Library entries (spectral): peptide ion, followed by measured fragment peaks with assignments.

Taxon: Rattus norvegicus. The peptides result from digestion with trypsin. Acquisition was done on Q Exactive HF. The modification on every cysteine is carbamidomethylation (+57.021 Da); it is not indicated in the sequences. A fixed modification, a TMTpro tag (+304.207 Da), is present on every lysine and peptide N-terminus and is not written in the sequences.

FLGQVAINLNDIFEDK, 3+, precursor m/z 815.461
750.45 1000 [b4] | 920.55 938 [b6] | 849.51 745 [b5] | 842.46 611 [y4] | 1033.64 320 [b7] | 695.39 307 [y3] |
566.34 241 [y2] | 451.32 234 [y1] | 1260.76 187 [b9] | 622.39 146 [b3] | 1147.68 140 [b8] | 1184.61 116 [y7] |
452.28 115 [b1] | 955.54 115 [y5] | 228.13 111 [internal-QV] | 565.37 106 [b2] | 1070.57 89 [y6] | 457.20 84 [internal-NLND] |
639.41 83 | 343.16 81 [internal-LND] | 1489.83 78 [b11] | 200.14 74 [internal-QV-CO] | 120.08 71 [Imm-F] | 722.45 62 [a4] |
1472.81 59 [b11-NH3] | 677.38 58 [y3-H2O] | 305.21 54 [whole tag] | 299.17 53 [internal-LGQ] | 821.52 52 [a5] | 388.29 41 |
440.18 39 | 230.08 37 [internal-ND] | 186.09 35 [internal-GQ] | 824.45 34 [y4-H2O] | 157.13 34 | 1411.74 34 [y9] |
230.17 30 | 1005.64 28 [a7] | 892.56 27 [a6] | 1297.70 26 [y8]
Posterior probability: 99%